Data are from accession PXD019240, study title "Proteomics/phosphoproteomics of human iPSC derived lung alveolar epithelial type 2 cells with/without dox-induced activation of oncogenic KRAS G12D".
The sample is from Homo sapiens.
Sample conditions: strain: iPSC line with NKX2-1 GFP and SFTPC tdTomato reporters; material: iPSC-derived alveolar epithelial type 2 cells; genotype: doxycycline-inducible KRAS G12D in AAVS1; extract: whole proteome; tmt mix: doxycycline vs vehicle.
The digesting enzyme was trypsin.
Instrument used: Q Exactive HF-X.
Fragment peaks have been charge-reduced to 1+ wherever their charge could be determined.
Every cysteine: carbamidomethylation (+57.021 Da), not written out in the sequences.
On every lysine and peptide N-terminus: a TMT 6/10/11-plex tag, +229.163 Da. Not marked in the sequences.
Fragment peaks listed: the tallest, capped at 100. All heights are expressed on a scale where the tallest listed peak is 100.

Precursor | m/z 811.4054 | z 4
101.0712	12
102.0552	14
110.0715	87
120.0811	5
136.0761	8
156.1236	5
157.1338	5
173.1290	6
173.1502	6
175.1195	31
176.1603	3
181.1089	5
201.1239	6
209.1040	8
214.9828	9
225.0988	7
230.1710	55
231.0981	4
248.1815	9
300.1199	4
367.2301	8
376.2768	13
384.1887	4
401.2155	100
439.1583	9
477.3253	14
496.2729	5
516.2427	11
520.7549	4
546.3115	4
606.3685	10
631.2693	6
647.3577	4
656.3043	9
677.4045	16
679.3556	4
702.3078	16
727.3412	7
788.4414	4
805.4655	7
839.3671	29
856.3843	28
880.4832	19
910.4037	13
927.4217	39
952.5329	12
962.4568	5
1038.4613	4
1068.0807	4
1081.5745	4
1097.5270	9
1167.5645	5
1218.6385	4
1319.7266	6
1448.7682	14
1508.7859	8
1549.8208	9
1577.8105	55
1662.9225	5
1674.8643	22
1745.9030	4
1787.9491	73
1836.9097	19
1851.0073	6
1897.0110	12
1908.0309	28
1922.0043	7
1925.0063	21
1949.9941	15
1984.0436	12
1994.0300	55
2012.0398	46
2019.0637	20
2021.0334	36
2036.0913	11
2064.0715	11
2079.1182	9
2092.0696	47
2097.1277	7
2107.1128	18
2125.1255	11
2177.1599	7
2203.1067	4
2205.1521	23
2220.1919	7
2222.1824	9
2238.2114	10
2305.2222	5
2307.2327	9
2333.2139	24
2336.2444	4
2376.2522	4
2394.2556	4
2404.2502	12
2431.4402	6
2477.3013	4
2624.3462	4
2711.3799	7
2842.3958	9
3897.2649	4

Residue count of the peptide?
Residues: 28.

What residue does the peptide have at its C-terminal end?
R = arginine.

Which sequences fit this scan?
1) HECAEALGAIARPACLAALQAHADDPER | almost certain, 99%

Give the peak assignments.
{"101.0712": "immonium Q", "102.0552": "immonium E", "110.0715": "immonium H", "175.1195": "y1+", "181.1089": "int(AH-CO)", "209.1040": "int(AH)", "230.1710": "tag ion", "367.2301": "b1+", "384.1887": "y3-NH3+", "401.2155": "y3+", "439.1583": "int(HADD)", "496.2729": "b2+", "516.2427": "y4+", "520.7549": "b7++", "631.2693": "y5+", "656.3043": "b3+", "702.3078": "y6+", "727.3412": "b4+", "839.3671": "y7+", "856.3843": "b5+", "910.4037": "y8+", "927.4217": "b6+", "1038.4613": "y9+", "1097.5270": "b8+", "1508.7859": "b12+", "1836.9097": "b15+", "1922.0043": "a16+", "1949.9941": "b16+", "2021.0334": "b17+", "2064.0715": "a18+", "2092.0696": "b18+", "2177.1599": "a19+", "2203.1067": "y21+", "2205.1521": "b19+", "2305.2222": "a20+", "2333.2139": "b20+", "2376.2522": "a21+", "2404.2502": "b21+", "2842.3958": "b25+"}

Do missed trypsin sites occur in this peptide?
No site was missed.

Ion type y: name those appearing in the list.
y1, y3, y4, y5, y6, y7, y8, y9 and y21.